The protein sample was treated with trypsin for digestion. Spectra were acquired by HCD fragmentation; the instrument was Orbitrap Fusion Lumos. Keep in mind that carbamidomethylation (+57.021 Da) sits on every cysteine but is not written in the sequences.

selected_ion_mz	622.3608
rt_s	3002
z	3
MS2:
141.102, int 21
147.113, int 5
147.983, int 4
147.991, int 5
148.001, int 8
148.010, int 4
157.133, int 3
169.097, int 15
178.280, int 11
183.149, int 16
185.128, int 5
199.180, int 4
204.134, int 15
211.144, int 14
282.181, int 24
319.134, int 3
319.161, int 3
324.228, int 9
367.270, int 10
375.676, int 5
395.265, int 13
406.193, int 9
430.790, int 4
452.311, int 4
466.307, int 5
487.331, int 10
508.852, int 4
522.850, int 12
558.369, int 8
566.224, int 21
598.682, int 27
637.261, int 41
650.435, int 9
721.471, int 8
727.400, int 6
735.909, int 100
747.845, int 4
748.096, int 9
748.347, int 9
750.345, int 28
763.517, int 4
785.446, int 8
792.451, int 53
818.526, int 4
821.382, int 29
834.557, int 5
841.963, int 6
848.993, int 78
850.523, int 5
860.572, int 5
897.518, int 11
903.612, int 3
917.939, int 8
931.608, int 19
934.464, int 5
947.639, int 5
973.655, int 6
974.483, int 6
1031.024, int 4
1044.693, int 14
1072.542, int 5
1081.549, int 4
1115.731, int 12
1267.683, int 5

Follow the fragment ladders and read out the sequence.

The precursor at m/z 622.3608 with charge 3+ has a neutral mass of 1864.061 Da.

Reading the y ions from the C-terminus, with water plus a proton (19.018) as the start:
y1 147.113: +128.095 = K
y2 204.134: +57.021 = G
y3 319.161: +115.027 = D
y4 406.193: +87.032 = S
y5 566.224: +160.031 = C(+57.02)
y6 637.261: +71.037 = A
y7 750.345: +113.084 = L/I
y8 821.382: +71.037 = A
y9 934.464: +113.082 = L/I
The last y ion falls 930.60 short of MH+, which corresponds to an open gap

b series (read from the N-terminus; start 1.007, a proton):
b2 169.097: +168.090 = maybe A + P; order not shown
b3 282.181: +113.084 = L/I
b4 395.265: +113.084 = L/I
b 818.526: +423.261 = an open gap
b 931.608: +113.082 = L/I
b 1044.693: +113.085 = L/I
b 1115.731: +71.038 = A

Putting the steps together: [gap 168.090]LL[gap 423.261]LLALACSDGK. This is not a full sequence. L = Leu or Ile.

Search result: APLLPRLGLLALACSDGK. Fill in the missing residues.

168.090 = AP (calculated 168.090)
423.261 = PRLG (calculated 423.259)
The peptide's calculated mass is 1864.060 Da.

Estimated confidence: confident, 99%
Assignments: 147.113 (y1), 204.134 (y2), 319.161 (y3), 406.193 (y4), 566.224 (y5), 637.261 (y6), 319.134 (y6^2), 750.345 (y7), 375.676 (y7^2), 821.382 (y8), 934.464 (y9), 735.909 (y14^2), 792.451 (y15^2), 848.993 (y16^2), 897.518 (y17^2), 598.682 (y17^3), 169.097 (b2), 282.181 (b3), 395.265 (b4), 818.526 (b8), 931.608 (b9), 466.307 (b9^2), 1044.693 (b10), 522.850 (b10^2), 1115.731 (b11), 558.369 (b11^2), 650.435 (b13^2), 727.400 (y14-NH3^2), 141.102 (a2), 367.270 (a4), 903.612 (a9), 157.133 (int(LA-CO)), 183.149 (int(PL-CO)), 185.128 (int(LA)), 211.144 (int(PL)), 324.228 (int(PLL))